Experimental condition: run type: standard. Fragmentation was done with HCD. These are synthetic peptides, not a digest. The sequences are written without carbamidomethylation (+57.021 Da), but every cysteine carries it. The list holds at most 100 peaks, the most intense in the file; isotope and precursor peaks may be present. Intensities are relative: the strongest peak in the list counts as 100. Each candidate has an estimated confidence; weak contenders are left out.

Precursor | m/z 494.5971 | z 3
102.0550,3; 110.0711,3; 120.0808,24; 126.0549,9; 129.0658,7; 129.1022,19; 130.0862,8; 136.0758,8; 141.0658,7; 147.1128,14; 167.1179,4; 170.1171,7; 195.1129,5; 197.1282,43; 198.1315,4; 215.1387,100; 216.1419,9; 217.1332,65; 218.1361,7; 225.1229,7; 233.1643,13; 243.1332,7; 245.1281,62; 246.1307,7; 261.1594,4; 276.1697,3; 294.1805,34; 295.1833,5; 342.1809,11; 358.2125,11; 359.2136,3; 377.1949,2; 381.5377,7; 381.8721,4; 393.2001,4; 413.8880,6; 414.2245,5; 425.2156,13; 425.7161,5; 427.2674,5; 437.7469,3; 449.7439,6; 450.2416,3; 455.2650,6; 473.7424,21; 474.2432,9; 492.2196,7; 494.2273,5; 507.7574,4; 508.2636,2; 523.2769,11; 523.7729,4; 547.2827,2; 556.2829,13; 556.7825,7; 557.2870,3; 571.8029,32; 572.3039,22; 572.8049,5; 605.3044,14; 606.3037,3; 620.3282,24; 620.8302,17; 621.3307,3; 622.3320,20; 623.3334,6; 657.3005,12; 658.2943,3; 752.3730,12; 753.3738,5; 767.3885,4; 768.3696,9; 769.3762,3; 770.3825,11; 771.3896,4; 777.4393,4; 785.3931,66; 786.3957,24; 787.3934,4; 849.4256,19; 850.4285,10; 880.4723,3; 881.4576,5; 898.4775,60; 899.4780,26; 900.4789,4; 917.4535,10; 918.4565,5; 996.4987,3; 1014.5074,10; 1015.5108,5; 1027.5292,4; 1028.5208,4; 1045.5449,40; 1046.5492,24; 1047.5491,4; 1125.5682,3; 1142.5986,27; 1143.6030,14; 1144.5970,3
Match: ELPPFIYGRDFK
Estimated confidence: 99%
Lower-ranked matches: none
Elemental formula: C72H104N16O18; Calculated monoisotopic mass: 1480.7715 Da; Mass error: -1.3 ppm; Intensity explained: 77%; Bonds covered: 8 of 11; Measured neutral mass: 1480.769 Da; Stretches of unproven order: E1-L2, G8-D10
Peak assignments: a1+ = 102.06, imm(F) = 120.08, y1-H2O+ = 129.10, y1-NH3+ = 130.09, imm(Y) = 136.08, y1+ = 147.11, int. PP-CO = 167.12, int. PP = 195.11, a2+ = 215.14, a2+ 13C = 216.14, int. PF-CO = 217.13, int. PF-CO 13C = 218.14, b2-H2O+ = 225.12, int. FI-CO = 233.16, b2+ = 243.13, int. PF = 245.13, int. PF 13C = 246.13, int. FI = 261.16, y2-H2O+ = 276.17, y2+ = 294.18, y2+ 13C = 295.18, int. PPF = 342.18, int. PFI = 358.21, int. PFI 13C = 359.21, int. YGR = 377.19, y9+++ = 381.54, y9+++ 13C = 381.87, y6++ = 393.20, y10+++ = 413.89, y10+++ 13C = 414.22, y7++ = 449.74, y7++ 13C = 450.24, int. LPPF = 455.27, int. YGRD = 492.22, y8++ = 523.28, y9++ = 571.80, y9++ 13C = 572.30, y9++ 13C2 = 572.80, y5-NH3+ = 605.30, y5-NH3+ 13C = 606.30, y10++ = 620.33, y10++ 13C = 620.83, y10++ 13C2 = 621.33, y5+ = 622.33, y5+ 13C = 623.33, y6-H2O+ = 767.39, y6-NH3+ = 768.37, y6-NH3+ 13C = 769.38, y6+ = 785.39, y6+ 13C = 786.40, y6+ 13C2 = 787.39, y7-H2O+ = 880.47, y7-NH3+ = 881.46, y7+ = 898.48, y7+ 13C = 899.48, y7+ 13C2 = 900.48, y8-H2O+ = 1027.53, y8-NH3+ = 1028.52, y8+ = 1045.54, y8+ 13C = 1046.55, y8+ 13C2 = 1047.55, y9-NH3+ = 1125.57, y9+ = 1142.60, y9+ 13C = 1143.60, y9+ 13C2 = 1144.60